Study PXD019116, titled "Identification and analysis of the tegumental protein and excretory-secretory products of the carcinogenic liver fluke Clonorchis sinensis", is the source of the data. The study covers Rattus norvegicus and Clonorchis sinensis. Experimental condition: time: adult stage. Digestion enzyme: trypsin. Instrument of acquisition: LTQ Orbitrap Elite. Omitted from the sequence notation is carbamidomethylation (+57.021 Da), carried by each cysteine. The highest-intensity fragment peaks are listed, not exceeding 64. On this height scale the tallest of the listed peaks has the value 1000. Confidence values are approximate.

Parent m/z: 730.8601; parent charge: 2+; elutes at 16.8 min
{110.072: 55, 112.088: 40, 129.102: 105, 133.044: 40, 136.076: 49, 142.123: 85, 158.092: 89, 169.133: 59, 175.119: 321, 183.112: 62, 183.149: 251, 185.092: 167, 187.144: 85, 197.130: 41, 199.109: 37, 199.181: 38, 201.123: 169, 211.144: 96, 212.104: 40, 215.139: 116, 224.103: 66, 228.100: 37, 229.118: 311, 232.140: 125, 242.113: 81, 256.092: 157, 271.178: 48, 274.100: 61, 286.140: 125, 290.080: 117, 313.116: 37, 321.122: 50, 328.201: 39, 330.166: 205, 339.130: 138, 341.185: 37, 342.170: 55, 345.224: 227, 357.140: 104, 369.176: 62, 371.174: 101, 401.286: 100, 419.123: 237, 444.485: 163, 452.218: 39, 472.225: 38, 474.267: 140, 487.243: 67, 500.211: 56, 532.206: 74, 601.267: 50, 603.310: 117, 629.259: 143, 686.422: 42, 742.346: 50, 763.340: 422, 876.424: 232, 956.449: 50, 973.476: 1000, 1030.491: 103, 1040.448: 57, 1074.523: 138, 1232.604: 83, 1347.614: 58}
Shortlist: {"LDGTTPICEEIGR": 0.99}
Modified residues: only the fixed ones
Elemental formula: C60H101N17O23S
Monoisotopic mass: 1459.6977 Da
Intensity explained: 66%
Termini: one end was not made by the enzyme
Residues the ladder does not order: none
Ion assignments: imm. R-17 112.088, imm. C(cam) 133.044, y1-17 158.092, y1 175.119, int PI-28 183.149, int TP 199.109, a2 201.123, int PI 211.144, b2 229.118, y2 232.140, b3 286.140, int CE 290.080, y3-17 328.201, y3 345.224, b4-18 369.176, int PIC 371.174, int CEE 419.123, int TPIC 472.225, y4 474.267, y8^2 487.243, int ICEE 532.206, y5 603.310, int PICEE 629.259, int PICEEI 742.346, y6 763.340, y7 876.424, y8-17 956.449, y8 973.476, y9 1074.523, y11 1232.604, y12 1347.614